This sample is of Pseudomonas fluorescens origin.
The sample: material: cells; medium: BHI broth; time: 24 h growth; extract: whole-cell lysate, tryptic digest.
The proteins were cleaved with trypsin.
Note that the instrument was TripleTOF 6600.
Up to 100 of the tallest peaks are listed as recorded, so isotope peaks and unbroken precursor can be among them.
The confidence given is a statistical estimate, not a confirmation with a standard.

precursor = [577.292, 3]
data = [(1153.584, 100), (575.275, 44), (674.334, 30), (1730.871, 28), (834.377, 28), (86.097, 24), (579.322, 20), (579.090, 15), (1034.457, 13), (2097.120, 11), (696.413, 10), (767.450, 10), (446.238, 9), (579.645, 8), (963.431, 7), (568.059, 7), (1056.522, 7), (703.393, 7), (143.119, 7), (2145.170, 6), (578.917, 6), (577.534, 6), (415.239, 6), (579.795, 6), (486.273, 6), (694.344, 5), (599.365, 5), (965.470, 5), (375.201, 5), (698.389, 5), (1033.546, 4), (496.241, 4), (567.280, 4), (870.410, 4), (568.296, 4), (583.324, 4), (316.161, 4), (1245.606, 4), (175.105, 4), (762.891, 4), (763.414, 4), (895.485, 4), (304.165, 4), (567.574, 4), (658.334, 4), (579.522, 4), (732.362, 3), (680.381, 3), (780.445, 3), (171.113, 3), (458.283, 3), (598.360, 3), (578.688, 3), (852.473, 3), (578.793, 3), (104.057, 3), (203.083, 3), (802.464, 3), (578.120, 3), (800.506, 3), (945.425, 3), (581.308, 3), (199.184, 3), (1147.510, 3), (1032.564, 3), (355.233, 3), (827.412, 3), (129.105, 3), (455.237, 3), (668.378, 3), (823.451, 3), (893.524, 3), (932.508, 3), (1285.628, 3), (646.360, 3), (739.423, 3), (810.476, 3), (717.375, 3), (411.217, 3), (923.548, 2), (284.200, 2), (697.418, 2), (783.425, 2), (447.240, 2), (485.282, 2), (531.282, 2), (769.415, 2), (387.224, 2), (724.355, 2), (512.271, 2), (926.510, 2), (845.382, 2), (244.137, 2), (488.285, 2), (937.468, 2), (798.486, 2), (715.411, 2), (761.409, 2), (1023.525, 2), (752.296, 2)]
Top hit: MALVAPLAEC(cam)VEAAER
ID confidence: 0.99
Elemental formula: C73H124N20O24S2
Calculated mass: 1728.8539 Da
Explained intensity: 34%
Bonds covered: 12 of 15
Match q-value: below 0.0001
Precursor neutral mass: 1728.854 Da
Stretches of unproven order: M1-A2, L3-V4, E15-R16
Fragment annotation:
86.097: imm. L/I
203.083: b2
304.165: y2
355.233: internal ALVA
375.201: y3
415.239: b4
446.238: y4
447.240: y4 M+1
458.283: a5
486.273: b5
575.275: y5
583.324: b6
674.334: y6
696.413: b7
697.418: b7 M+1
767.450: b8
834.377: y7
945.425: y8-18
963.431: y8
1034.457: y9
1056.522: b10